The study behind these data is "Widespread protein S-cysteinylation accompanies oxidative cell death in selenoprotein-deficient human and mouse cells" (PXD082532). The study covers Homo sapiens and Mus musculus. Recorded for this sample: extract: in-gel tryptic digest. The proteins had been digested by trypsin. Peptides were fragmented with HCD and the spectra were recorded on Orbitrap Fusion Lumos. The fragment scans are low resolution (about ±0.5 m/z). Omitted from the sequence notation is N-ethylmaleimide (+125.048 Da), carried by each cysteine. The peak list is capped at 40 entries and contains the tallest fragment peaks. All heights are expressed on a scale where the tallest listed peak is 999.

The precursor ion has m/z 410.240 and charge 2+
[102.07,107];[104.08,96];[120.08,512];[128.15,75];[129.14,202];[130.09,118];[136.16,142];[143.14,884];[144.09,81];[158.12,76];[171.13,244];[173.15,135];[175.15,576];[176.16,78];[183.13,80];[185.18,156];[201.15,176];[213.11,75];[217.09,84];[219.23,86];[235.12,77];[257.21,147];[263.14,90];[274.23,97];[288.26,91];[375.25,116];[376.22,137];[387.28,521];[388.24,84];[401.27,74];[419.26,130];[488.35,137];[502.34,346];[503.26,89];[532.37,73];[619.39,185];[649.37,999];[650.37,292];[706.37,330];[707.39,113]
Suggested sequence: LSMLSIR
Chance of being right: 0.90
Intensity explained: 28%
Cleavages seen: 6 of 6
Precursor neutral mass: 818.465 Da
Order taken from the database: none
Annotation: 175.15 (y1), 288.26 (y2), 375.25 (y3), 488.35 (y4), 619.39 (y5), 706.37 (y6), 201.15 (b2), 532.37 (b5), 158.12 (y1-NH3), 183.13 (b2-H2O), 173.15 (a2), 401.27 (precursor-H2O^2), 104.08 (M immonium), 707.39 (y6 iso1)